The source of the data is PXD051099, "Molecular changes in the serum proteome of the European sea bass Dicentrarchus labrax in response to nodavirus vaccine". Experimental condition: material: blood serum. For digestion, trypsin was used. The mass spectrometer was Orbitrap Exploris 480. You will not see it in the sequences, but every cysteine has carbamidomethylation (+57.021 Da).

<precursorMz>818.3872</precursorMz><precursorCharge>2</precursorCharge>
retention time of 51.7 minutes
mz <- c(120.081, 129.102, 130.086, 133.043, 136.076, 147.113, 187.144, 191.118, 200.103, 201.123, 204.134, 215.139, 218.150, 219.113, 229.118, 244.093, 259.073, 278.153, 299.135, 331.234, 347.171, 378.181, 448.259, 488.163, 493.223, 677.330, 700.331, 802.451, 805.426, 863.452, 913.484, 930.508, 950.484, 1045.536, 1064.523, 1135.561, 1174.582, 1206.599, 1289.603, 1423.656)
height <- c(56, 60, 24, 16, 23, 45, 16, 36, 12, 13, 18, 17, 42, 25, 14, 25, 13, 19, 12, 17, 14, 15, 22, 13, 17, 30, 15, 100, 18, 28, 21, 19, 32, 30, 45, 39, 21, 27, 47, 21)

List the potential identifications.
- FAQDEDQPTCLLAK (very high)

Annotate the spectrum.
| m/z | ion |
|---|---|
| 147.113 | y1 |
| 218.150 | y2 |
| 331.234 | y3 |
| 802.451 | y7 |
| 930.508 | y8 |
| 1045.536 | y9 |
| 1174.582 | y10 |
| 1289.603 | y11 |
| 219.113 | b2 |
| 347.171 | b3 |
| 129.102 | y1-18 |
| 130.086 | y1-17 |
| 201.123 | y2-17 |
| 913.484 | y8-17 |
| 700.331 | y12-18^2+ |
| 191.118 | a2 |
| 200.103 | internal AQ |
| 244.093 | internal QD |
| 488.163 | internal QDED |
| 120.081 | imm F |
| 133.043 | imm C(cam) |

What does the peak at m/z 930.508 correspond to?
At m/z 930.508: y8, corresponding to the last 8 residues (QPTCLLAK), charge 1+.

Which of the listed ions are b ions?
b2 and b3.

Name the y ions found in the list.
y1, y2, y3, y7, y8, y9, y10 and y11.